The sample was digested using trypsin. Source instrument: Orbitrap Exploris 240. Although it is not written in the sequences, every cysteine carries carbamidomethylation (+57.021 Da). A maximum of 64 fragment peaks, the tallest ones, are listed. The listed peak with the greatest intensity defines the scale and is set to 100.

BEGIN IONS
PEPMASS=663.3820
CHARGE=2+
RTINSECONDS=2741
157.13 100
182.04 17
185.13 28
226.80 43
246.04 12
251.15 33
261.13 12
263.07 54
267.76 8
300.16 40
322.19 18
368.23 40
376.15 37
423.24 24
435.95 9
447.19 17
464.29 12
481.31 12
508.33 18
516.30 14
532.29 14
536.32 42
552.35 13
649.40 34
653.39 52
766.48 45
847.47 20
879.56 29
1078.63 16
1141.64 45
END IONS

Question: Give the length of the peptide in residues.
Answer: The peptide is 12 residues long.

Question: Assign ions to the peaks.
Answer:
mz,ion
368.23,y3 +HLV
481.31,y4 +L
552.35,y5 +A
653.39,y6 +T
766.48,y7 +L
879.56,y8 +L
1141.64,y10 +DM(+15.99)
185.13,b2 +AI
300.16,b3 +D
447.19,b4 +M(+15.99)
157.13,a2
251.15,internal-LH
261.13,internal-M(+15.99)L
263.07,internal-DM(+15.99)
322.19,internal-ALH
376.15,internal-IDM(+15.99)
423.24,internal-TALH

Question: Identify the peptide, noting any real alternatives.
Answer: AIDM(+15.99)LLTALHLV
Reliability: 0.99
Also possible: nothing close

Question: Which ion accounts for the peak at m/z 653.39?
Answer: The peak at m/z 653.39 is assigned to y6, which represents the last 6 residues (TALHLV), charge 1+.